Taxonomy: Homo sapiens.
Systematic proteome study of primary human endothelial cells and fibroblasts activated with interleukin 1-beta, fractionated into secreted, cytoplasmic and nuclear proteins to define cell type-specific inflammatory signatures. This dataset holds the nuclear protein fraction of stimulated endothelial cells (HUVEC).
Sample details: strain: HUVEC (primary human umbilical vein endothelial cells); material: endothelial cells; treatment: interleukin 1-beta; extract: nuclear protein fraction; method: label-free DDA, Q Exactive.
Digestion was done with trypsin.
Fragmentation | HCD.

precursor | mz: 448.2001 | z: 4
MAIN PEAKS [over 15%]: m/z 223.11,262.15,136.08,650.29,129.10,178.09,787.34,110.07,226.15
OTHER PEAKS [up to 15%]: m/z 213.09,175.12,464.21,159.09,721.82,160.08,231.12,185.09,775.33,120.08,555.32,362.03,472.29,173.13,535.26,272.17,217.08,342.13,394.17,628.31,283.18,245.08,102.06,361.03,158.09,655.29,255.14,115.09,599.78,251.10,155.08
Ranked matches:
#1 SYPDEEGPKHWSDSR (99%)
Explained intensity: 75% | Bond coverage: 9 of 14 | Species: Homo sapiens | Order not shown by the fragments: S1-Y2, D4-E5, G7-K9, S12-D13
Peak annotations:
175.12 y1
262.15 y2
464.21 y4
650.29 y5
787.34 y6
394.17 y6++
535.26 y9++
599.78 y10++
721.82 y12++
251.10 b2
158.09 y1-NH3
655.29 y11-H2O++
223.11 a2
155.08 internal GP
185.09 internal PD-CO
213.09 internal PD
217.08 internal DE-CO
226.15 internal PK
245.08 internal DE
283.18 internal GPK
342.13 internal PDE
102.06 immonium E
110.07 immonium H
136.08 immonium Y
159.09 immonium W